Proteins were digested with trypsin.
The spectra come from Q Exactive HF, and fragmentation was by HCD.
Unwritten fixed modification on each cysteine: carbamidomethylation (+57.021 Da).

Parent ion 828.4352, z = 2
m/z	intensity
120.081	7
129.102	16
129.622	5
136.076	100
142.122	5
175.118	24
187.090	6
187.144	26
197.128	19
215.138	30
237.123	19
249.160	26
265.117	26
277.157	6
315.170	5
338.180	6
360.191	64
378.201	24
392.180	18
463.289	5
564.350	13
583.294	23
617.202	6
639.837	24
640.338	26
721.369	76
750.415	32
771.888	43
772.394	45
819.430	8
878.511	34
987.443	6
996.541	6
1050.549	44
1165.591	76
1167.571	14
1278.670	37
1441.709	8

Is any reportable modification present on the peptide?
Nope.

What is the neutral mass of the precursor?
Neutral mass: 1654.856 Da; formula: (m/z − 1.00728) × 2.

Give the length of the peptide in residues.
14 residues long.

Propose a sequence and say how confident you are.
#1 ITYIDGDKGELLYR, almost certain

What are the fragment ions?
imm. Y at 136.076; y1 at 175.118; a2 at 187.144; b2-H2O at 197.128; b2 at 215.138; int. TY-CO at 237.123; int. YI-CO at 249.160; int. TY at 265.117; int. YI at 277.157; y2 at 338.180; b3-H2O at 360.191; b3 at 378.201; int. YID at 392.180; y4 at 564.350; y10++ at 583.294; y11++ at 639.837; y11++ isotope at 640.338; y12++ at 721.369; y6 at 750.415; y13++ at 771.888; y13++ isotope at 772.394; prec-H2O++ at 819.430; y7 at 878.511; y9 at 1050.549; y10 at 1165.591; y11 at 1278.670; y12 at 1441.709

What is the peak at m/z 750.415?
m/z 750.415 = y6; the last 6 residues (GELLYR), charge 1+.

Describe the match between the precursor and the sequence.
Referenced to the computed m/z of 828.4356, the error is -0.5 ppm.